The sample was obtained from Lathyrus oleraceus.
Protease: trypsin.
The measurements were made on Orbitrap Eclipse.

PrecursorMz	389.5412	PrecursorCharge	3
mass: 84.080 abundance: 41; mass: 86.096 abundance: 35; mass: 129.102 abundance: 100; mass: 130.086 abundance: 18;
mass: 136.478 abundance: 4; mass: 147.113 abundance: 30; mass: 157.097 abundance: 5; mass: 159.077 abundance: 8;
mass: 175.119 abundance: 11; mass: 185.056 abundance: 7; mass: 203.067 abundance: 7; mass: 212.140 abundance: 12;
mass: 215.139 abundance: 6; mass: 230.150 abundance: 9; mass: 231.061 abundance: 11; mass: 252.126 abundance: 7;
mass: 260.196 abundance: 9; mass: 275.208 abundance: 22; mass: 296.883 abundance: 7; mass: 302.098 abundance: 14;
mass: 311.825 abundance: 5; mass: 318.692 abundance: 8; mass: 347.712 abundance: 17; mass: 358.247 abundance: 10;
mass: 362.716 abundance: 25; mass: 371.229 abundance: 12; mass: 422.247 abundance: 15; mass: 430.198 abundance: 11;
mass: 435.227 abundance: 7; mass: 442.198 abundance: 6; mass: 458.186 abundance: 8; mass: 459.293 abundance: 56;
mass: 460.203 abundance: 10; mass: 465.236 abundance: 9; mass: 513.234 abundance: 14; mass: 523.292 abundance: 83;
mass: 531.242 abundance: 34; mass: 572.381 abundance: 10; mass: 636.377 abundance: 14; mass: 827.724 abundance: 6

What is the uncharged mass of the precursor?
1165.602 Da, from (m/z − 1.00728) × 3.

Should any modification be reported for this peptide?
Affirmative: oxidation on M8.

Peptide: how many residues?
10 amino acid residues.

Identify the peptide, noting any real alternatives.
TKDDAITM(ox)KK
Confidence: 99%

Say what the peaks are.
129.102	y1-H2O+
523.292	y4+
459.293	y4-CH4SO+
84.080	imm K-NH3
86.096	imm L/I
531.242	b5+
147.113	y1+
275.208	y2+
130.086	y1-NH3+
422.247	y3+
513.234	b5-H2O+
636.377	y5+
302.098	DDA internal
212.140	b2-H2O+
231.061	DD internal
460.203	b4+
358.247	y3-CH4SO+
572.381	y5-CH4SO+
230.150	b2+
318.692	y5++
203.067	DD-CO internal
215.139	IT internal
442.198	b4-H2O+

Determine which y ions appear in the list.
y1, y2, y3, y4 and y5.

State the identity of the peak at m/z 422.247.
That peak, m/z 422.247, is y3+: the last 3 residues (MKK), charge 1+.

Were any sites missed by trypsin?
Missed sites: 2, after K2 and K9.

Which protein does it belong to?
Uncharacterized protein (KIW84_012798, A0A9D5BIE5, Pisum sativum), residues 62 to 71.